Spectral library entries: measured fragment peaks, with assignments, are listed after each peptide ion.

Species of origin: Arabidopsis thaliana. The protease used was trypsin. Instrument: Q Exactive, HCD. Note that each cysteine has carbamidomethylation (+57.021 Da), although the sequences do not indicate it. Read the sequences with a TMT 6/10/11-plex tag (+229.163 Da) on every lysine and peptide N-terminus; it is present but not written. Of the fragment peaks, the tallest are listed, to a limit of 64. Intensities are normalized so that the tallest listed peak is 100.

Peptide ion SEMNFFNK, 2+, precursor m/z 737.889
230.169;100 "whole tag"
376.274;32 "y1"
1317.651;30
248.180;30
120.080;26 "F immonium"
110.071;22
691.319;20 "b4"
446.243;19 "b2"
838.393;17 "b5"
1316.655;14
637.386;13 "y3"
317.201;13 "b1"
490.316;13 "y2"
810.400;13 "a5"
729.375;12 "precursor-NH3++"
985.459;10 "b6"
577.282;10 "b3"
175.118;9
136.075;9
1100.489;9 "b7 13C"
784.451;9 "y4"
1029.539;9 "y6"
418.250;9 "a2"
1245.621;8
1099.504;8 "b7"
188.159;8
1300.621;7
1117.519;7
898.499;7 "y5"
1302.633;7
539.336;7
728.890;6 "precursor-H2O++"
226.705;5
173.149;5
416.234;5
186.151;5
668.385;5
343.252;5
957.471;5 "a6"
176.158;5
289.208;5 "a1"
345.194;5
743.391;4
1299.635;4
226.737;4
1158.577;4 "y7"
715.388;4
663.336;4 "a4"
660.322;4
527.370;4
705.944;4
159.091;4
229.167;4
211.142;4
183.148;4
175.155;4
807.399;4
594.314;3
549.289;3 "a3"
273.210;3
805.431;3
899.482;3
842.462;3
644.325;3
P(correct): 99%

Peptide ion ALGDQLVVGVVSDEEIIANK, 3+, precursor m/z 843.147
226.731;100
827.476;75 "b6"
714.393;65 "b5"
561.352;65 "y3"
926.545;56 "b7"
230.170;52 "whole tag"
463.774;48
674.438;43 "y4"
226.700;38
414.241;37
120.080;35
1082.647;33 "b9"
955.562;32
376.275;31 "y1"
490.322;30 "y2"
543.333;25
513.313;24
1025.618;21 "b8"
1054.638;19 "a9"
541.823;18
329.236;18
1181.712;17 "b10"
586.345;16 "b4"
256.165;14 "internal VVG"
731.362;14
357.704;14
169.133;13
159.092;13
110.071;13
444.292;12
197.127;11
1026.637;11 "b8 13C"
1083.631;11
787.537;11 "y5"
333.188;10
760.826;9
727.440;9
136.076;9
830.433;9
518.277;8
276.611;8
519.755;8
184.383;8
430.283;7
156.077;7
P(correct): 99%

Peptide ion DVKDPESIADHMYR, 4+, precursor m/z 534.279
458.776;100 "b4++"
110.071;37 "H immonium"
571.823;31 "b6++"
615.340;25 "b7++"
606.290;22 "y4"
792.341;20 "y6"
469.220;17 "y3"
230.169;16 "whole tag"
303.643;15 "y4++"
175.118;15 "y1"
606.836;13 "b7-NH3++"
401.265;13 "b3++"
721.309;13 "y5"
248.179;12
601.342;12
338.182;11 "y2"
226.706;9
136.075;8 "Y immonium"
458.276;8
376.275;7
345.197;7 "b1"
557.821;6
226.738;6
765.417;6 "b10++ 13C"
764.918;6 "b10++"
657.884;6
507.304;5 "b5++"
721.474;5
721.965;5
759.425;5
227.103;5 "internal PE"
396.676;4 "y6++"
762.437;4
253.092;4 "internal DH"
571.325;4
324.129;4 "internal ADH"
473.325;4
992.466;4 "y8"
361.157;4 "y5++"
120.081;4
720.972;4
296.123;4 "internal PES-H2O"
173.128;4
422.784;3
733.380;3
273.213;3
387.264;3
563.875;3
463.312;3
905.433;3 "y7"
774.335;3 "y6-H2O"
794.360;3
269.106;3 "internal HM"
707.406;3 "b9++"
472.797;3
662.877;3 "b8-H2O++"
199.108;3 "internal PE-CO"
671.882;3 "b8++"
896.453;3
530.277;3
409.778;3
321.152;3 "y2-NH3"
314.134;3 "internal PES"
193.108;2
P(correct): 99%